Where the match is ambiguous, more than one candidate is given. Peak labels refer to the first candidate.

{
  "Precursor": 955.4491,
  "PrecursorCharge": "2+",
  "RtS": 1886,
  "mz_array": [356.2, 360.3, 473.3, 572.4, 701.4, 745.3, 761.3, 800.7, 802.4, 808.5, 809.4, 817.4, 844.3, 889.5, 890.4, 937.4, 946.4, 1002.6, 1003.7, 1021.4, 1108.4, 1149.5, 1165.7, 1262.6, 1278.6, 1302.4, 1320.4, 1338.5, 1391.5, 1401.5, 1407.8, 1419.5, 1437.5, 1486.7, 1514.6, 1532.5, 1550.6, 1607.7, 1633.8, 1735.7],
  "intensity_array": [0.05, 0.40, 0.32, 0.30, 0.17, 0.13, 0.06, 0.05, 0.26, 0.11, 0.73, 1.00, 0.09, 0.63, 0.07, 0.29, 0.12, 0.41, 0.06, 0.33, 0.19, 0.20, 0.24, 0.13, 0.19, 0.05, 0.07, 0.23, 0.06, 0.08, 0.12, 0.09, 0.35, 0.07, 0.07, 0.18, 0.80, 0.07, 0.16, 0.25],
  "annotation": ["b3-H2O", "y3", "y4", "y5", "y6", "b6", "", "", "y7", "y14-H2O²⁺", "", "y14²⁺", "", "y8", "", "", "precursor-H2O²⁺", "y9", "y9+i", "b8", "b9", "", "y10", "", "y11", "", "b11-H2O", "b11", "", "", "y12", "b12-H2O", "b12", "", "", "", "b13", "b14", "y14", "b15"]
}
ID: M[Oxidation]EPEELM[Dioxidation]LSTEVIGQR
Match confidence: 90%
PTMs: oxidation on M1 and dioxidation on M7
Molecular formula: C78H132N20O31S2
Calculated mass: 1908.8809 Da
Matched intensity: 77%
Cleavages seen: 13 of 15
Observed mass: 1908.884 Da
Order not fixed by the main ion series: M1-E2, P3-E4

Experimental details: Source species: Arabidopsis thaliana. The study examines autophosphorylation sites of recombinant Arabidopsis phototropin2 (Phot2). Wild-type Phot2 or a kinase-dead derivative (Phot2-DN) was incubated with ATP under different conditions, such as blue light or darkness, and then analysed for phosphorylation. Digestion enzyme: trypsin. The spectra come from LTQ Orbitrap, and fragmentation was by CID. Low-resolution MS/MS; allow 0.5 m/z on fragment masses.